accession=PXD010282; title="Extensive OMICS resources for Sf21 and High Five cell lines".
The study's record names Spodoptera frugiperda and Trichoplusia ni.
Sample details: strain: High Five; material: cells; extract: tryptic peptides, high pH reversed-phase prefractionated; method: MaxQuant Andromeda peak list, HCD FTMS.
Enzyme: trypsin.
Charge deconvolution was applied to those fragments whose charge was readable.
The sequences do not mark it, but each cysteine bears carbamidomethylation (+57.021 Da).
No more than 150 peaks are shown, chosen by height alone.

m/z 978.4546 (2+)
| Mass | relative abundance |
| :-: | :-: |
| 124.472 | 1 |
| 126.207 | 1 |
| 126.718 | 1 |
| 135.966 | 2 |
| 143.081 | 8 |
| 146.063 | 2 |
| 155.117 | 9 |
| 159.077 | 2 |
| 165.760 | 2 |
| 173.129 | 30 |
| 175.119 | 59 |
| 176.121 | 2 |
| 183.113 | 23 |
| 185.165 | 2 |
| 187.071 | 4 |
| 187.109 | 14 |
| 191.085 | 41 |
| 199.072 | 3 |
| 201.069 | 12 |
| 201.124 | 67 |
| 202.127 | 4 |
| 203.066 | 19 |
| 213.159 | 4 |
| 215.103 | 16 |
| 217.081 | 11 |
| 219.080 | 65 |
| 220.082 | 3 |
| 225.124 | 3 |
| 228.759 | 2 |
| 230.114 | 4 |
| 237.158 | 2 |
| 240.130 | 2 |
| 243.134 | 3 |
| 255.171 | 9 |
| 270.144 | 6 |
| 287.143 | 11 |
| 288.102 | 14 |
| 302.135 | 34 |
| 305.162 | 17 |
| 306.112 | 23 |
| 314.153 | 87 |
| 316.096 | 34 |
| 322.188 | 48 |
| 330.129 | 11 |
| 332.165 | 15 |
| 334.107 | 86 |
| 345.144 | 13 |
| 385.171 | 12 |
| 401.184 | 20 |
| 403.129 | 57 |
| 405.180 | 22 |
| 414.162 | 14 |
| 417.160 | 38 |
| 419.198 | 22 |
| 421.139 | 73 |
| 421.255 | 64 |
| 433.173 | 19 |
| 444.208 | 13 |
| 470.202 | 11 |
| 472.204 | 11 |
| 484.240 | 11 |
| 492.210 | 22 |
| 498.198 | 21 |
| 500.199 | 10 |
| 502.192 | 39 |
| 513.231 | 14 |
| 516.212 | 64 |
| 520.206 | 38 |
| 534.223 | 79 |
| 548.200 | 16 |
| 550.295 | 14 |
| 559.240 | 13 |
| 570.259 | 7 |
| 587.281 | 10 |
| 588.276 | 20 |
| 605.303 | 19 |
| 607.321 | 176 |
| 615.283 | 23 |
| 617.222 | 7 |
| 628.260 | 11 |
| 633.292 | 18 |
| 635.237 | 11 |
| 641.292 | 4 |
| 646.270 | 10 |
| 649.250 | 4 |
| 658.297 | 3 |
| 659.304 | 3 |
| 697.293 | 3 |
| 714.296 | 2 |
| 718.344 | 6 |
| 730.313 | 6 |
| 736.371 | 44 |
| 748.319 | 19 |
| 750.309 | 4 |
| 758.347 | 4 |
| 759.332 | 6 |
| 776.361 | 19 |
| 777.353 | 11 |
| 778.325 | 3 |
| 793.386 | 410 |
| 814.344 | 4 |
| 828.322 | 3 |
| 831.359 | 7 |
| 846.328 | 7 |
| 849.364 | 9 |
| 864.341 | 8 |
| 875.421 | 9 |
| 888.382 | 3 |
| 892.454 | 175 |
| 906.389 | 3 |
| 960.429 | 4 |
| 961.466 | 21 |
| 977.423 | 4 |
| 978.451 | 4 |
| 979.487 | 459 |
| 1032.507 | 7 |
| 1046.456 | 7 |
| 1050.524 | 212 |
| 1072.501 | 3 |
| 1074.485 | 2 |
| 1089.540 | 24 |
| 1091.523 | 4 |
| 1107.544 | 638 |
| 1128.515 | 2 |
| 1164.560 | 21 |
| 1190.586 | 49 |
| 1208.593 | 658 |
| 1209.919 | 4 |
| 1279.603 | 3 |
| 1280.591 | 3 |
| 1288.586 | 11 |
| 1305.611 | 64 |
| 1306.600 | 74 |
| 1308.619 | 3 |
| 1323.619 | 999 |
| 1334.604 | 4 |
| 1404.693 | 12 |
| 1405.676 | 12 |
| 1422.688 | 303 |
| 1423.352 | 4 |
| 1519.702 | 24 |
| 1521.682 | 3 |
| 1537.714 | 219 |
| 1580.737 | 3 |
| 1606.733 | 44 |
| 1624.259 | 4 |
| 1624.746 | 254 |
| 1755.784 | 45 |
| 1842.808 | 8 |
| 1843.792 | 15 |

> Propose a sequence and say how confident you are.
{"LSMSDVDTGASVGEGEVFR": "99%"}

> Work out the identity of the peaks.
[(159.077, "internal TG"), (173.129, "a2"), (175.119, "y1"), (176.121, "y1 isotope"), (183.113, "b2-18"), (187.071, "internal GE"), (187.109, "internal SV"), (191.085, "internal SM-28"), (199.072, "internal DT-18"), (201.069, "internal SM-18"), (201.124, "b2"), (202.127, "b2 isotope"), (203.066, "internal SD"), (215.103, "internal DV"), (217.081, "internal DT"), (219.080, "internal SM"), (220.082, "internal SM isotope"), (230.114, "internal TGA"), (288.102, "internal SMS-18"), (302.135, "internal SDV"), (305.162, "y2-17"), (306.112, "internal SMS"), (314.153, "b3-18"), (316.096, "internal MSD-18"), (322.188, "y2"), (330.129, "internal DVD"), (332.165, "b3"), (334.107, "internal MSD"), (345.144, "internal DTGA"), (401.184, "b4-18"), (417.160, "internal SDVD"), (419.198, "b4"), (421.139, "internal SMSD"), (421.255, "y3"), (433.173, "internal MSDV"), (516.212, "b5-18"), (534.223, "b5"), (550.295, "y4"), (607.321, "y5"), (615.283, "b6-18"), (633.292, "b6"), (730.313, "b7-18"), (736.371, "y6"), (748.319, "b7"), (776.361, "y7-17"), (793.386, "y7"), (831.359, "b8-18"), (849.364, "b8"), (875.421, "y8-17"), (888.382, "b9-18"), (892.454, "y8"), (906.389, "b9"), (961.466, "y9-18"), (978.451, "p^2+"), (1032.507, "y10-18"), (1046.456, "b11-18"), (1050.524, "y10"), (1089.540, "y11-18"), (1107.544, "y11"), (1190.586, "y12-18"), (1208.593, "y12"), (1305.611, "y13-18"), (1306.600, "y13-17"), (1323.619, "y13"), (1422.688, "y14"), (1519.702, "y15-18"), (1537.714, "y15"), (1606.733, "y16-18"), (1624.746, "y16"), (1755.784, "y17"), (1842.808, "y18")]

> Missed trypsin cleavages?
No missed cleavages.

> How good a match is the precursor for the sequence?
Error in ppm: +0.2 (calculated m/z 978.4544).

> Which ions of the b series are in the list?
b2, b3, b4, b5, b6, b7, b8 and b9.

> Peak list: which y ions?
y1, y2, y3, y4, y5, y6, y7, y8, y10, y11, y12, y13, y14, y15, y16, y17 and y18.